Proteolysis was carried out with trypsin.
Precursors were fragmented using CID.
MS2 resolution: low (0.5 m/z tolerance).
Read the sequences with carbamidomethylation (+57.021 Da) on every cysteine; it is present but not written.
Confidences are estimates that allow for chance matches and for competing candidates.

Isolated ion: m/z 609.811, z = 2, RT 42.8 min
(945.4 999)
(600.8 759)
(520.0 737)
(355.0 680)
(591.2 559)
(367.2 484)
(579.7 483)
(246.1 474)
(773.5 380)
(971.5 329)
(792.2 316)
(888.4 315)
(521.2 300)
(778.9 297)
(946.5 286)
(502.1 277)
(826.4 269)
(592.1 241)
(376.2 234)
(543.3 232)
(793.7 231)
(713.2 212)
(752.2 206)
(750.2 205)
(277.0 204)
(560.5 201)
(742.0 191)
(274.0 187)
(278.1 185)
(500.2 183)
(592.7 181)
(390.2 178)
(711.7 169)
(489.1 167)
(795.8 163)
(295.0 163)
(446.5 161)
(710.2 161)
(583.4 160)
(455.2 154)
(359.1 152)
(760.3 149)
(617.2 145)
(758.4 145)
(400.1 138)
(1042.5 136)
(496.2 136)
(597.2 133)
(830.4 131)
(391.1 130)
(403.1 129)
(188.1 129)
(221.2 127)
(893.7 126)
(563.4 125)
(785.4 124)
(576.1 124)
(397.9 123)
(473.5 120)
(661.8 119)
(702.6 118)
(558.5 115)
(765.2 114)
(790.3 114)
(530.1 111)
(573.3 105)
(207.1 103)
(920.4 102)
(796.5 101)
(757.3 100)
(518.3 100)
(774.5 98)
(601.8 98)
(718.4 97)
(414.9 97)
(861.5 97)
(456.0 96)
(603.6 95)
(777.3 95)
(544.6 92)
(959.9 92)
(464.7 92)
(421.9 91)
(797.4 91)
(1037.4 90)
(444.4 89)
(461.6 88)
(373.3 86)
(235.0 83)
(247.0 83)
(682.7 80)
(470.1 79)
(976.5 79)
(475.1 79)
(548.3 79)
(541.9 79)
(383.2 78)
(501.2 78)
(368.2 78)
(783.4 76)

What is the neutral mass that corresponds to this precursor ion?
Take the m/z, subtract 1.00728, multiply what remains by 2, and you get 1217.607 Da.

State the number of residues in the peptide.
The peptide has 11 residues.

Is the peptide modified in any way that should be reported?
No, none to report.

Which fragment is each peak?
y3 (376.2) | y7 (773.5) | y8 (888.4) | y9 (945.4) | b6 (617.2) | b9 (971.5) | b8-NH3 (826.4) | a2 (246.1) | parent-H2O 2+ (600.8) | y7 M+1 (774.5) | y9 M+1 (946.5)

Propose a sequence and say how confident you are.
CLGDGNLLQTK 99%

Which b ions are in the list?
b6 and b9.

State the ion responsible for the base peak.
m/z 945.4 is assigned as y9, that is, the last 9 residues (GDGNLLQTK), charge 1+.